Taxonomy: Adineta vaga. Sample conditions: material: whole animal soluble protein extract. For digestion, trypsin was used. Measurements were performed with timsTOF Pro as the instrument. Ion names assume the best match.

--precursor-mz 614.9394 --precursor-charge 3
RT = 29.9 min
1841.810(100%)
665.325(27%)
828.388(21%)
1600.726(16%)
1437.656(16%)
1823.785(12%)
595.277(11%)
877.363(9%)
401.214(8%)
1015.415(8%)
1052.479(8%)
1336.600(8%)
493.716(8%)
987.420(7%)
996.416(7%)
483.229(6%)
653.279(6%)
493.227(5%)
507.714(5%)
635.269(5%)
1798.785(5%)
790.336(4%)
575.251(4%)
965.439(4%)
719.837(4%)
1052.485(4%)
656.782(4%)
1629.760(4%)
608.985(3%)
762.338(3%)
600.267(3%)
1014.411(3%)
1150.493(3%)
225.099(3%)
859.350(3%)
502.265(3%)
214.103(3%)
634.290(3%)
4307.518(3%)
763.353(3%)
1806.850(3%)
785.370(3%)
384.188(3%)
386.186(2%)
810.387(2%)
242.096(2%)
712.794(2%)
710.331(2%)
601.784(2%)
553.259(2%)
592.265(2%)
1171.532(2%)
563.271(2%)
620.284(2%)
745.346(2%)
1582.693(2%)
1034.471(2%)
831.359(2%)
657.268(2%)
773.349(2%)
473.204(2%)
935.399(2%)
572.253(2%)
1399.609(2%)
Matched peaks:
y3 401.21
y4 502.27
y5 665.33
y6 828.39
y7 965.44
y7^2+ 483.23
y8 1052.48
y9^2+ 595.28
y10 1336.60
y11 1437.66
y12 1600.73
b8 1015.42
y3-NH3 384.19
y6-H2O 810.39
y8-H2O 1034.47
y9-H2O 1171.53
y11-H2O^2+ 710.33
y12-H2O 1582.69
b11-H2O^2+ 712.79
a8 987.42
Best candidate: (-17.03)-QMYTFHSHYYTPER
P(correct): 99%
Modifications: cyclisation to pyroglutamate on the N-terminus | Chemical formula: C85H111N21O24S | Calculated mass: 1841.7832 Da | Error: +7.2 ppm | Matched intensity: 39% | Backbone bonds with an ion: 10 of 13